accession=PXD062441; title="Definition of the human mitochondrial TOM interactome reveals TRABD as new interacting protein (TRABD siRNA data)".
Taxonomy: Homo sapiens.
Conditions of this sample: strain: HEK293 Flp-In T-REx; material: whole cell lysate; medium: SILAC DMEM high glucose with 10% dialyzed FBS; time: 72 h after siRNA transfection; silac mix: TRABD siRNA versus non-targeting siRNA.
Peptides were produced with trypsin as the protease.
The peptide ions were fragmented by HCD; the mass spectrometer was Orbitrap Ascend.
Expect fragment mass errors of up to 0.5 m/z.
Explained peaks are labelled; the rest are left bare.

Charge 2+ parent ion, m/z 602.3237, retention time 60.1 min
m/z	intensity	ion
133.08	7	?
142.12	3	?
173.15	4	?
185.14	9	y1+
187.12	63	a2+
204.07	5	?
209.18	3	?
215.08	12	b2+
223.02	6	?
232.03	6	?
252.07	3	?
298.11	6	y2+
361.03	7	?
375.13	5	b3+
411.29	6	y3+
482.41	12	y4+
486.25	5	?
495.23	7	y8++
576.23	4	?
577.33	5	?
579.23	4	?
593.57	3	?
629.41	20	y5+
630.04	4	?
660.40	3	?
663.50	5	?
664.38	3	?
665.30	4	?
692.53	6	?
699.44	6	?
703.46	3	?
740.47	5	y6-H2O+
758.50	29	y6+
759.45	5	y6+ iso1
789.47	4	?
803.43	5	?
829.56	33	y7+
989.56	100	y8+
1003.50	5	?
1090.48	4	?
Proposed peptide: TIC(cam)AEFAILR(+10)
Chance of being right: 0.99
Modifications: carbamidomethylation on C3 and a heavy SILAC label on R10
Chemical formula: C47[13C]6H88N10[15N]4O15S
Mass error: -2.4 ppm
Intensity explained: 73%
Backbone bonds with an ion: 8 of 9
Organism: Homo sapiens
Stretches of unproven order: T1-I2